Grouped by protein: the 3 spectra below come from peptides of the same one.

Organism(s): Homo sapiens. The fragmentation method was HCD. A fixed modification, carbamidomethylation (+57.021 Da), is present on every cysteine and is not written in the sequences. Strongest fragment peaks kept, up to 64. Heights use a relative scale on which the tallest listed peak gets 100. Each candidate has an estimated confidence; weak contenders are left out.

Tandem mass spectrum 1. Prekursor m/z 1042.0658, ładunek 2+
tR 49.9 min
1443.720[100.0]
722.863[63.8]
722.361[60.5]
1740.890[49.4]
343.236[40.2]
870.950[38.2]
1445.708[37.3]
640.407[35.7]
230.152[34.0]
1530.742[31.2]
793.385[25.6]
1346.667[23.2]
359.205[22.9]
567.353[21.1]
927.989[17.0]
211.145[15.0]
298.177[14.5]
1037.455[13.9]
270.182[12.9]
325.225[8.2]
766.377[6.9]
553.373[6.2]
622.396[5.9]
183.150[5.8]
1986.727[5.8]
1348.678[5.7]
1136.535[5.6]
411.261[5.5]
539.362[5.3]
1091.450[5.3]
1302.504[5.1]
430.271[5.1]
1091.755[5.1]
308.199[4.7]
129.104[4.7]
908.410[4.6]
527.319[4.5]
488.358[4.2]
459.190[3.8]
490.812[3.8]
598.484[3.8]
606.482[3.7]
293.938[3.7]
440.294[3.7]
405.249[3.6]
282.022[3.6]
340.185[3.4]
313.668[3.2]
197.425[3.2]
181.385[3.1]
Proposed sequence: TKLPLSPPLVEDSAFEPSR
Estimated confidence: firm, 99%
Assignments: 183.150 internal LP-CO; 211.145 internal LP; 230.152 b2; 298.177 internal PLS; 308.199 internal PPL; 325.225 b3-H2O; 343.236 b3; 359.205 y3; 411.261 internal LPLS; 440.294 b4; 553.373 b5; 622.396 b6-H2O; 640.407 b6; 722.361 y13²⁺; 722.863 y13²⁺+i; 793.385 y7; 870.950 y16²⁺; 908.410 y8; 1037.455 y9; 1136.535 y10; 1346.667 y12; 1443.720 y13; 1530.742 y14; 1740.890 y16

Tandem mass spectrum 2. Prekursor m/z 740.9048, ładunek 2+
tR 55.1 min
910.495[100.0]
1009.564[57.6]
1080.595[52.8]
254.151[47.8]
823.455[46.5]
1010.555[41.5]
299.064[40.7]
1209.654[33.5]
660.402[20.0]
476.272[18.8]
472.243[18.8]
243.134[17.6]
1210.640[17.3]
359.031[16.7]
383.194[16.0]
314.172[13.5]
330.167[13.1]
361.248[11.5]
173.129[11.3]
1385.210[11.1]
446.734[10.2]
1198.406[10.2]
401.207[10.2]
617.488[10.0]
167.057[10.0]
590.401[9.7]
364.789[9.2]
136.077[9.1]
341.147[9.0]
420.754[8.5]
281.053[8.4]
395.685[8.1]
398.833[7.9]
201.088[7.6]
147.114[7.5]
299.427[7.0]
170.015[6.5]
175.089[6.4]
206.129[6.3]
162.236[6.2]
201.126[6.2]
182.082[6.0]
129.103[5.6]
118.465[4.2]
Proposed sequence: ASLEAVSYAIDTLK
Estimated confidence: firm, 99%
Assignments: 129.103 y1-H2O; 136.077 imm(Y); 147.114 y1; 173.129 internal SL-CO; 201.088 internal EA; 201.126 internal SL; 243.134 internal LE; 254.151 b3-H2O; 314.172 internal LEA; 330.167 internal SLE; 361.248 y3; 383.194 b4-H2O; 401.207 b4; 472.243 b5; 476.272 y4; 660.402 y6; 823.455 y7; 910.495 y8; 1009.564 y9; 1080.595 y10; 1209.654 y11

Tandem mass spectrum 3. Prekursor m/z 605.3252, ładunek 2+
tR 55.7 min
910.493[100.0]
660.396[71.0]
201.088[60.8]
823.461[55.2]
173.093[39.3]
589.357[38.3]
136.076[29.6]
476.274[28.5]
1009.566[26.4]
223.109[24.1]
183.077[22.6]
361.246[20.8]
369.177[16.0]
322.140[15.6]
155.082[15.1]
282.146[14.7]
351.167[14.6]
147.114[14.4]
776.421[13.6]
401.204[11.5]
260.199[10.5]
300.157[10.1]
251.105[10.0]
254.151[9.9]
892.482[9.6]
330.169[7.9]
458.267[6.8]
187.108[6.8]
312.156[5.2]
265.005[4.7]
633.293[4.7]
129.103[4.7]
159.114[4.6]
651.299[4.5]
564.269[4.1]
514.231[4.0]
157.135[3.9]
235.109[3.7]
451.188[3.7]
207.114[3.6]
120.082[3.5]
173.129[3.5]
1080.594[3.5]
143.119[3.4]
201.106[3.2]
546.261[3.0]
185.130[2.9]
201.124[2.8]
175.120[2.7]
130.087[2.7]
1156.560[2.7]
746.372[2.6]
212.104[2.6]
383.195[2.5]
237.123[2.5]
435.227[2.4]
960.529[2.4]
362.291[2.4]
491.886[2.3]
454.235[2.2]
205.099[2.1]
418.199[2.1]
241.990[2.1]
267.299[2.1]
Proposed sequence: EAVSYAIDTLK
Estimated confidence: firm, 99%
Assignments: 129.103 y1-H2O; 130.087 y1-NH3; 136.076 imm(Y); 147.114 y1; 157.135 internal AI-CO; 159.114 internal VS-CO; 173.093 a2; 183.077 b2-H2O; 185.130 internal AI; 187.108 internal VS; 201.088 b2; 207.114 internal YA-CO; 223.109 internal SY-CO; 235.109 internal YA; 251.105 internal SY; 260.199 y2; 282.146 b3-H2O; 300.157 b3; 312.156 internal IDT-H2O; 322.140 internal SYA; 330.169 internal IDT; 361.246 y3; 369.177 b4-H2O; 401.204 internal AIDT; 435.227 internal SYAI; 458.267 y4-H2O; 476.274 y4; 589.357 y5; 660.396 y6; 823.461 y7; 892.482 y8-H2O; 910.493 y8; 1009.566 y9; 1080.594 y10

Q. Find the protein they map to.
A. Molybdopterin synthase catalytic subunit (MOCS2, O96007).

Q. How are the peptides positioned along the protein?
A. TKLPLSPPLVEDSAFEPSR (15-33), ASLEAVSYAIDTLK (146-159), EAVSYAIDTLK (149-159).

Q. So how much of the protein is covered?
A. Sequence coverage is 18% (33 of 188 residues).